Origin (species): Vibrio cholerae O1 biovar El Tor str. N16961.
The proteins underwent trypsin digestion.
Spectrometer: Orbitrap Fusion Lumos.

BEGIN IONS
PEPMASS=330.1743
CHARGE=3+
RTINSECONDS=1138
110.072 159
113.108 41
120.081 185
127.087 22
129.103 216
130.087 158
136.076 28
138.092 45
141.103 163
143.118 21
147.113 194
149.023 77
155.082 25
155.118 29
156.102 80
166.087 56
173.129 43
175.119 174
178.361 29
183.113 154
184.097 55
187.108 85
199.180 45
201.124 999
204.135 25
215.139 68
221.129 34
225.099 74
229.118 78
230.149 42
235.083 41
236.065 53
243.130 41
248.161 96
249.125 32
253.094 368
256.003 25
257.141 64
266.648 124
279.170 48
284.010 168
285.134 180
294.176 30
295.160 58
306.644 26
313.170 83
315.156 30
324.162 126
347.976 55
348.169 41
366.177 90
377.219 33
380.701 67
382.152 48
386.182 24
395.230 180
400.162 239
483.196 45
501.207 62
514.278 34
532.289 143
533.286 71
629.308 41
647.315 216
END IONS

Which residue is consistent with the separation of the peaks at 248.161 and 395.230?
The gap comes to 147.069. The residue that fits is phenylalanine (F), residue mass 147.068.

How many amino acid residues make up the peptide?
The peptide is 8 residues long.

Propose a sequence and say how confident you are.
DLIDHFTK [confident]

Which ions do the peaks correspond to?
ion	m/z
a2	201.124
int DH	253.094
int DHF	400.162
y5	647.315
y1-18	129.103
y1	147.113
F immonium	120.081
int HF	285.134
y3	395.230
H immonium	110.072
y1-17	130.087
y4	532.289
y5^2	324.162
y4^2	266.648
y2	248.161
int IDH	366.177
b2	229.118
int DH-28	225.099
y6^2	380.701
int HF-28	257.141
int DHFT	501.207
y2-18	230.149
y5-18	629.308
y4-18	514.278
int FT-28	221.129
y3-18	377.219
int FT	249.125
y5-18^2	315.156
int HFT	386.182

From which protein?
6-phospho-beta-glucosidase (VC_1558, Q9KRS8), residues 150 to 157.

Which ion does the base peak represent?
m/z 201.124 is assigned as a2, that is, the first 2 residues (DL), charge 1+, minus CO.

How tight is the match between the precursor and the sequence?
Error -1.5 ppm vs. calculated m/z 330.1748.